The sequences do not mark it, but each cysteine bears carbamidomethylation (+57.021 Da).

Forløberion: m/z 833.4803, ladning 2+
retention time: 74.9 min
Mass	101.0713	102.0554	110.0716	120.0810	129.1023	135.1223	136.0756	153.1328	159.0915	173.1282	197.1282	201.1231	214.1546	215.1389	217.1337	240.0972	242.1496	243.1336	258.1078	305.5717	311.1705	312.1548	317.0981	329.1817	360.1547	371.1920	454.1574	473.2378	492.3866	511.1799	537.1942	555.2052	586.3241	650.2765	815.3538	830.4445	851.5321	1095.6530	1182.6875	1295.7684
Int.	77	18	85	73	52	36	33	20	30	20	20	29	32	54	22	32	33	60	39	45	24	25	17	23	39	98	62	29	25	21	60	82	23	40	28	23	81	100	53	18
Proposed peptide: IEQLSPFPFDLLLK[+6.0201]
Assignment confidence: almost certain, 99%
Runners-up: n/a
Modified residues: a heavy SILAC label on K14; Formula: C75[13C]6H126N16O21; Monoisotopic mass: 1664.9485 Da; Precursor error: -1.5 ppm; Intensity explained: 51%; Bond coverage: 7 of 13; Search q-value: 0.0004; Taxon: Mus musculus; Stretches of unproven order: I1-E2, P6-F7, P8-D10
Ions assigned: 101.0713: immonium Q, 102.0554: immonium E, 120.0810: immonium F, 135.1223: y(1)-18, 153.1328: y(1), 215.1389: a(2), 243.1336: b(2), 311.1705: int. QLS-18, 329.1817: int. QLS, 360.1547: int. PFD, 371.1920: b(3), 473.2378: int. PFDL, 492.3866: y(4), 586.3241: int. PFDLL, 851.5321: y(7), 1095.6530: y(9), 1182.6875: y(10), 1295.7684: y(11)

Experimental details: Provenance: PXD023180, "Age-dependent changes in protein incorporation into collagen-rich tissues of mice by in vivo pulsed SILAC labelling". Organism of origin: Mus musculus. Sample details: treatment: pulsed SILAC heavy lysine diet. Proteins were digested with trypsin. Fragmentation used: HCD.